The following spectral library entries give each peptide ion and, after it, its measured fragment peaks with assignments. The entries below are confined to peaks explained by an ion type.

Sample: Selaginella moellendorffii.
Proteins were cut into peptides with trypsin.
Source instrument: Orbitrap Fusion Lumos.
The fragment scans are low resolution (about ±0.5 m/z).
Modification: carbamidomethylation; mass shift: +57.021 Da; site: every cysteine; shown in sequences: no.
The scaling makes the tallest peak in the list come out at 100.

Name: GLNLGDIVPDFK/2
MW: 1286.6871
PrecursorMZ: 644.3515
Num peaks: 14
398.36 7 b4
455.47 18 b5
506.34 92 y4
605.50 20 y5
635.71 100 prec-18(2+)
683.45 6 b7
718.68 8 y6
782.59 54 b8
783.58 34 b8+i
833.61 10 y7
890.60 33 y8
891.69 10 y8+i
994.68 8 b10
1003.77 9 y9
How sure: 0.99

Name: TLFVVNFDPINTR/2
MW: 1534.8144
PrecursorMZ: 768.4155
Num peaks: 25
362.28 17 b3
461.40 23 b4
542.47 20 b5-18
560.50 17 b5
600.47 66 y5
601.47 21 y5+i
657.58 18 b6-17
661.66 56 y11(2+)
715.55 78 y6
716.56 33 y6+i
759.87 46 prec-18(2+)
803.63 18 b7-18
804.65 24 b7-17
805.65 10 b7-17+i
821.72 20 b7
862.73 33 y7
863.72 22 y7+i
936.67 37 b8
937.67 27 b8+i
976.75 100 y8
977.70 64 y8+i
1075.80 39 y9
1146.82 13 b10
1174.84 18 y10
1175.99 15 y10+i
How sure: 0.99